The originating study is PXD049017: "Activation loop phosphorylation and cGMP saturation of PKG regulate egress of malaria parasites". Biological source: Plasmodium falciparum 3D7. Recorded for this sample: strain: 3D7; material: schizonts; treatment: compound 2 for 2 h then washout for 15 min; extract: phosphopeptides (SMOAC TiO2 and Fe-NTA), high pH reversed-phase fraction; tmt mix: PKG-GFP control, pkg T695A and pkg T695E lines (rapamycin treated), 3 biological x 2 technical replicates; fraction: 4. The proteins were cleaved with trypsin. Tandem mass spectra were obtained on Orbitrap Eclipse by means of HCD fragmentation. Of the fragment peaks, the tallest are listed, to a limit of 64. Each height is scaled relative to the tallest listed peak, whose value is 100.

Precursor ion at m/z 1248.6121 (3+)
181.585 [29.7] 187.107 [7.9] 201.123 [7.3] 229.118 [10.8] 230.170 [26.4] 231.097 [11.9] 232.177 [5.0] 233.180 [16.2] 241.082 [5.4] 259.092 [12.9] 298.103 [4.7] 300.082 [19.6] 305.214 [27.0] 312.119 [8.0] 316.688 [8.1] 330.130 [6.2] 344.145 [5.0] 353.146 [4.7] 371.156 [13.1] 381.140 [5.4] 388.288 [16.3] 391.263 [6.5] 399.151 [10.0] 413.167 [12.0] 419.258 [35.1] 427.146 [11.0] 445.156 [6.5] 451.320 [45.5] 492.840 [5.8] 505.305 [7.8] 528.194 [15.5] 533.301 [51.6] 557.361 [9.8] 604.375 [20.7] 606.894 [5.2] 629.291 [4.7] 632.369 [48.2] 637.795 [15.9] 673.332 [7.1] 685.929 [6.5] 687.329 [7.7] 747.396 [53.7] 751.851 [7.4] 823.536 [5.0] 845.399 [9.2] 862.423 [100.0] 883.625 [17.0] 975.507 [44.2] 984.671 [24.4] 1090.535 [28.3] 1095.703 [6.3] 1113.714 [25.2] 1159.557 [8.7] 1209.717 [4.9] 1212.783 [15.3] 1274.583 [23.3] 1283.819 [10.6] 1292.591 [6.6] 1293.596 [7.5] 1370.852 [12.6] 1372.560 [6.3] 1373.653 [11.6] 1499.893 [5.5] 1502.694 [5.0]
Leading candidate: (tmtpro)-NNVDDLDS(ph)DVEEADVTEESAVETK(tmtpro)K(tmtpro) (confidence 0.99)
Modifications: a TMTpro tag on the N-terminus, phosphorylation on S8, a TMTpro tag on K24 and a TMTpro tag on K25; Formula: C135[13C]21H255N32[15N]6O64P; Mass error: +0.4 ppm; Explained intensity: 73%; Bonds covered: 16 of 24; Protein match: Early transcribed membrane protein 5 (PF3D7_0532100, A0A5K1K7X4); Position in protein: 145-169; Neutral mass: 3742.814 Da
Peak annotations: internal VT (201.123), internal DL (229.118), internal TE (231.097), internal EE-18 (241.082), internal EE (259.092), intact tag (305.214), internal VDD (330.130), internal DDL (344.145), a1 (391.263), b1 (419.258), internal EEAD (445.156), y1 (451.320), y3^2 (492.840), a2 (505.305), b2 (533.301), y4^2 (557.361), a3 (604.375), y5^2 (606.894), b3 (632.369), y7^2 (685.929), b4 (747.396), b5-17 (845.399), b5 (862.423), y2 (883.625), b6 (975.507), y3 (984.671), b7 (1090.535), y4-18 (1095.703), y4 (1113.714), b8-98 (1159.557), y5 (1212.783), b9-98 (1274.583), y6 (1283.819), y7 (1370.852), b9 (1372.560), b10-98 (1373.653), y8 (1499.893), b11-98 (1502.694)